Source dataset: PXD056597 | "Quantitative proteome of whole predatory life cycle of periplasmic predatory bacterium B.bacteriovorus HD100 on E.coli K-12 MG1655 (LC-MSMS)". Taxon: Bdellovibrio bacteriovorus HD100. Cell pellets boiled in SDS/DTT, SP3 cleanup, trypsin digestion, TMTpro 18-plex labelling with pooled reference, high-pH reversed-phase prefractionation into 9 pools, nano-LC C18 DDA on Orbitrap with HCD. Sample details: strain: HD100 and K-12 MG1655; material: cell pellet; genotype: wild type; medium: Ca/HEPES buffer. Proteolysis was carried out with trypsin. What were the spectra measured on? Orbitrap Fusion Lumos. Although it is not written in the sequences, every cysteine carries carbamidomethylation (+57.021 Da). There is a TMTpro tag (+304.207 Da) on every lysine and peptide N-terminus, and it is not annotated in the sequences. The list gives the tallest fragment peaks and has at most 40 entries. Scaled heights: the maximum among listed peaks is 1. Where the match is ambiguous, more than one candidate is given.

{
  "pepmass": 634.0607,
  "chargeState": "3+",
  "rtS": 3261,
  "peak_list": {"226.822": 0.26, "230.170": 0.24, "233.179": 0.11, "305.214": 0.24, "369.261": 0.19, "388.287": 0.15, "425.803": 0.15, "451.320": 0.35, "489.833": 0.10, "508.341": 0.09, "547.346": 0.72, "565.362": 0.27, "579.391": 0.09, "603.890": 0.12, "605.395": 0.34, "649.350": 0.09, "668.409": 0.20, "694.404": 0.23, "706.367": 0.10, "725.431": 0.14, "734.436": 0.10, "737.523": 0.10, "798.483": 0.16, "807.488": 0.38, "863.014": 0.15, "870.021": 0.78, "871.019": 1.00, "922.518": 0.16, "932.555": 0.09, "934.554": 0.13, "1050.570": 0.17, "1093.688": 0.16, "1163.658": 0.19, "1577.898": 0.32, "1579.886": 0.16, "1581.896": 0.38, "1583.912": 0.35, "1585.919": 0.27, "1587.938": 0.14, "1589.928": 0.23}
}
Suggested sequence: KIQDLENK
Posterior probability: 99%
Molecular formula: C66[13C]21H149N15[15N]6O24 | Calculated monoisotopic mass: 1899.1611 Da | Intensity explained: 40% | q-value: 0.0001 | Protein match: Flagellar motor protein MotB (motB, Q6MIX5) | Protein positions: 298-305 | Observed mass: 1899.160 Da
Labelled peaks: 451.320 y_1 +K, 565.362 y_2 +N, 694.404 y_3 +E, 807.488 y_4 +L, 922.518 y_5 +D, 1050.570 y_6 +Q, 1163.658 y_7 +I, 737.523 b_1 +K, 369.261 b_1^2+, 425.803 b_2^2+ +I, 489.833 b_3^2+ +Q, 1093.688 b_4 +D, 547.346 b_4^2+, 603.890 b_5^2+ +L, 668.409 b_6^2+ +E, 725.431 b_7^2+ +N, 305.214 intact tag